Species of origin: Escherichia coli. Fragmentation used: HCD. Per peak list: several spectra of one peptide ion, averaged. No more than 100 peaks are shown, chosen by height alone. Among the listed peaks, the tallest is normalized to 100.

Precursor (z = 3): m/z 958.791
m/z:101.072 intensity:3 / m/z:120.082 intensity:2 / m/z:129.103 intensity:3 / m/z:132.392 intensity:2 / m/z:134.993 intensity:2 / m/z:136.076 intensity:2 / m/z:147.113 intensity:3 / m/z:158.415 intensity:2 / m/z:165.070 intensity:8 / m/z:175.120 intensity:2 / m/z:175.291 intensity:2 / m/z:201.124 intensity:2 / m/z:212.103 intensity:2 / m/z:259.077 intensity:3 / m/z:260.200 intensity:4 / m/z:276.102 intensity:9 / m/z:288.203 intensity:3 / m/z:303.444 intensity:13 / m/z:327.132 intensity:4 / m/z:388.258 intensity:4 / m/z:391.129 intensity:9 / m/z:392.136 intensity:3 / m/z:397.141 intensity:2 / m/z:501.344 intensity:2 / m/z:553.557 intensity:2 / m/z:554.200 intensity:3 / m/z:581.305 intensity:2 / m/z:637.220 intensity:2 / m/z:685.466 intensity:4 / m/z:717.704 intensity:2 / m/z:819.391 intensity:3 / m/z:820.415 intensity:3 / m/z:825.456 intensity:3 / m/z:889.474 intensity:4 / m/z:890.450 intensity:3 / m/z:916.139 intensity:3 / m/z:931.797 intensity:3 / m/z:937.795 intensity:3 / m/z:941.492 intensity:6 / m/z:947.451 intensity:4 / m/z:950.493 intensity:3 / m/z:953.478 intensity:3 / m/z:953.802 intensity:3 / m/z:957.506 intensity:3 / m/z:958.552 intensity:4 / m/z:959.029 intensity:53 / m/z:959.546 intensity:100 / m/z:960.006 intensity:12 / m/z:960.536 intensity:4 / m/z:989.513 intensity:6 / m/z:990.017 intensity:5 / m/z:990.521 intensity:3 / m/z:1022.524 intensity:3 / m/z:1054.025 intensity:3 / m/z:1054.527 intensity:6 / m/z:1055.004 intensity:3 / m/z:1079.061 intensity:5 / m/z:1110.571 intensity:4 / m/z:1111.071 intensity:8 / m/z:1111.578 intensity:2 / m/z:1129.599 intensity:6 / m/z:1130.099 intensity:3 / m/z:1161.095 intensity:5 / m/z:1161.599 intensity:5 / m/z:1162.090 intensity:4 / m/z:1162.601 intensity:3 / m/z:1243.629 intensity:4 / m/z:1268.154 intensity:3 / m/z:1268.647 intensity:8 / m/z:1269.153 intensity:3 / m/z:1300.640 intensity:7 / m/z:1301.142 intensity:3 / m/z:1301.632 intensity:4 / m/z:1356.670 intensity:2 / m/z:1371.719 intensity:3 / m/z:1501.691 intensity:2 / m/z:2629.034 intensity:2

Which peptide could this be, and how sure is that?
{"M[Oxidation]QDYTLEAEEGRDM[Oxidation]M[Oxidation]LLDALIQLK": "99%"}

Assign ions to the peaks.
101.072	Imm-Q
129.103	y1-H2O
136.076	Imm-Y
147.113	y1
212.103	b2-CH4SO
259.077	b2-NH3
260.200	y2
276.102	b2
327.132	b3-CH4SO
388.258	y3
391.129	b3
392.136	b3 iso1
501.344	y4
554.200	b4
637.220	b5-H2O
685.466	y6
889.474	y15^2
957.506	y17-CH4SO^2
989.513	y17^2
990.017	y17^2 iso1
990.521	y17^2 iso2
1054.025	y18^2
1054.527	y18^2 iso1
1110.571	y19^2
1111.071	y19^2 iso1
1111.578	y19^2 iso2
1161.095	y20^2
1161.599	y20^2 iso1
1162.090	y20^2 iso2
1162.601	y20^2 iso3